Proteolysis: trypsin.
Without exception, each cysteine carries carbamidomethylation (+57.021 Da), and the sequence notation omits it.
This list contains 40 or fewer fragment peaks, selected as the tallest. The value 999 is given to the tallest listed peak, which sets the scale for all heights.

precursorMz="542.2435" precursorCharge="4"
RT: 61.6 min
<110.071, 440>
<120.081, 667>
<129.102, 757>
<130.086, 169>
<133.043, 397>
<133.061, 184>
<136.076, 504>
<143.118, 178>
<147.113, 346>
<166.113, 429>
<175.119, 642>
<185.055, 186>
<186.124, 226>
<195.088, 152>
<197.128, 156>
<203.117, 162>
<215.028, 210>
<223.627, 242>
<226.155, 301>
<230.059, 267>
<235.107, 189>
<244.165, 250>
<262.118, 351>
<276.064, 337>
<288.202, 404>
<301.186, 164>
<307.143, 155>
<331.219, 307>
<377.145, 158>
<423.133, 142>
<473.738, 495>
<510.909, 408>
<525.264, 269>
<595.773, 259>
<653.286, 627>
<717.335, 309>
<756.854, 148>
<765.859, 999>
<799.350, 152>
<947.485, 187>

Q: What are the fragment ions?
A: [(175.119, "y1 +R"), (331.219, "y2 +R"), (166.113, "y2++"), (223.627, "y3++ +D"), (473.738, "y8++"), (595.773, "y10++ +ED"), (653.286, "y11++ +D"), (717.335, "y12++ +K"), (765.859, "y13++ +P"), (510.909, "y13+++"), (276.064, "b2 +CD"), (423.133, "b3 +F"), (756.854, "y13-H2O++"), (133.043, "a1"), (197.128, "internal-VP"), (226.155, "internal-PK"), (262.118, "internal-FN"), (377.145, "internal-DFN"), (120.081, "imm F")]

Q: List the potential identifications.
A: CDFNVPKDEDGNITDDRR (confidence 0.99)

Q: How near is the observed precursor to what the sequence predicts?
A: Theoretical m/z = 542.2434, thus error = +0.2 ppm.